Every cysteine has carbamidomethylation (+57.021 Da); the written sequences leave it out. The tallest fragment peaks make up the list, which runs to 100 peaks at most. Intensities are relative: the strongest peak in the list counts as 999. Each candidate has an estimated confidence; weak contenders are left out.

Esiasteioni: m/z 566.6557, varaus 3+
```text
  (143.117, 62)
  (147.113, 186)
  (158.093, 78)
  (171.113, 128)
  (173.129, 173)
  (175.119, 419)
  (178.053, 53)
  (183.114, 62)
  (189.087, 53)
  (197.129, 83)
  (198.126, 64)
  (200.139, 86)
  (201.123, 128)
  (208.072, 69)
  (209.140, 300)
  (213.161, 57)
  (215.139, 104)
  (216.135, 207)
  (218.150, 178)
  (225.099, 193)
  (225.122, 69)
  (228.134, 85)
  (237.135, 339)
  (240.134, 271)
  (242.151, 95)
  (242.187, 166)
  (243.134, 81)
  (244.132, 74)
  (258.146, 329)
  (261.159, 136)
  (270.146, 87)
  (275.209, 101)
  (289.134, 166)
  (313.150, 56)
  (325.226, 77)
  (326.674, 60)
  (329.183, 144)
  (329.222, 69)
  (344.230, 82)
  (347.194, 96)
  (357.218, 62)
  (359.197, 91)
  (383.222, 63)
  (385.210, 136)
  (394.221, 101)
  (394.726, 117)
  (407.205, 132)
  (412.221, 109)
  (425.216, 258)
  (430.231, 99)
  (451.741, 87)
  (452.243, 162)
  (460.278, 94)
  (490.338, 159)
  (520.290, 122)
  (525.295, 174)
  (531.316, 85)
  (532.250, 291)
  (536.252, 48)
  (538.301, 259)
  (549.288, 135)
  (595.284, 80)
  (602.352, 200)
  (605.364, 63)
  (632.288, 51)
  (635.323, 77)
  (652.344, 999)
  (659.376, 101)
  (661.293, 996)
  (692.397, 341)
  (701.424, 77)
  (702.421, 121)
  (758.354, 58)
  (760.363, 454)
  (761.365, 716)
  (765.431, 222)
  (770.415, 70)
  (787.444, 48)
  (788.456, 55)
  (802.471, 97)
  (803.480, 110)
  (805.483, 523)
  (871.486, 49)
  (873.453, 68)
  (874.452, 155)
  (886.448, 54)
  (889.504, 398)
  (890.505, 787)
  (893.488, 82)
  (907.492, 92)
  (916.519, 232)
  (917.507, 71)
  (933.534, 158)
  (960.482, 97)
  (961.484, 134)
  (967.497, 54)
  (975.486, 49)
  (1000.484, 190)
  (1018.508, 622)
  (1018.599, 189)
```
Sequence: HVSTLNIQLSDSKKK 99%
Theoretical neutral mass: 1696.9472 Da
Error: -1.1 ppm
Backbone bonds with an ion: 11 of 14
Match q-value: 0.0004
Neutral mass: 1696.945 Da
Fragment annotation: {"y1": 147.113, "y2": 275.209, "y4": 490.338, "y5": 605.364, "y6": 692.397, "y7": 805.483, "y8": 933.534, "b2": 237.135, "b4": 425.216, "b5": 538.301, "b6": 652.344, "b6^2+": 326.674, "b7": 765.431, "b7^2+": 383.222, "b8": 893.488, "y7-NH3": 788.456, "y7-NH3^2+": 394.726, "y8-NH3": 916.519, "b4-H2O": 407.205, "b5-H2O": 520.290, "b6-NH3": 635.323, "a2": 209.140, "internal TLN": 329.183, "internal SKK": 344.230}

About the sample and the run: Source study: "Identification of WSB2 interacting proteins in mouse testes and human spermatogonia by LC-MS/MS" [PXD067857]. The study covers Homo sapiens and Mus musculus. Sample conditions: material: testis lysate; treatment: anti-WSB2 pull-down. Proteins were subjected to digestion with trypsin. What were the spectra measured on? Orbitrap Fusion Lumos. These are deconvoluted peaks, so an ion of higher charge, the precursor included, can appear at its 1+ m/z.